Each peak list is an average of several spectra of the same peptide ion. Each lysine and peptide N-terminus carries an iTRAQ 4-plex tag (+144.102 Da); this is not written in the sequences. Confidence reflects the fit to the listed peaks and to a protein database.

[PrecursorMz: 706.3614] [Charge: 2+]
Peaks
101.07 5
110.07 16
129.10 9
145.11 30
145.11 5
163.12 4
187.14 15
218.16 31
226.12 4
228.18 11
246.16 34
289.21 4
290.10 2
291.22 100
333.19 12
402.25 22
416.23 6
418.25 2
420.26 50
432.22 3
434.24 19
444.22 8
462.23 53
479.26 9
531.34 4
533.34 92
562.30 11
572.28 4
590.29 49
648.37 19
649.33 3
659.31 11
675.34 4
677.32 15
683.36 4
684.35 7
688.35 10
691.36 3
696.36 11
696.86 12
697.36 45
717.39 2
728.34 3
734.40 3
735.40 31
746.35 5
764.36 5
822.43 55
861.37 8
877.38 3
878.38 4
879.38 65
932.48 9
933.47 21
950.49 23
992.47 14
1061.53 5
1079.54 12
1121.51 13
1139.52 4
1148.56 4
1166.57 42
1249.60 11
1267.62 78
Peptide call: TSEQSSDIEK - 99%
Chemical formula: C52[13C]6H98N14[15N]2O24
Share of listed intensity explained: 79%
Protein: Actin-1 (ACT1, Q8I4X0)
Residues: 230-239
Species: Plasmodium falciparum
Fragment matches: y1 at 291.22 | y2 at 420.26 | y3 at 533.34 | y4 at 648.37 | y5 at 735.40 | y6 at 822.43 | y7 at 950.49 | y8 at 1079.54 | y9 at 1166.57 | b1 at 246.16 | b2 at 333.19 | b3 at 462.23 | b4 at 590.29 | b5 at 677.32 | b6 at 764.36 | b7 at 879.38 | b8 at 992.47 | b9 at 1121.51 | y2-H2O at 402.25 | y5-H2O at 717.39 | y7-H2O at 932.48 | y7-NH3 at 933.47 | y8-H2O at 1061.53 | y9-H2O at 1148.56 | b3-H2O at 444.22 | b4-H2O at 572.28 | b5-H2O at 659.31 | b6-H2O at 746.35 | b7-H2O at 861.37 | a1 at 218.16 | a3 at 434.24 | a4 at 562.30 | a5 at 649.33 | p-H2O^2 at 697.36 | int SSD at 290.10 | immonium Q at 101.07 | cleaved tag at 145.11

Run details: The analysed material came from Plasmodium falciparum. Fragment ions were generated by HCD.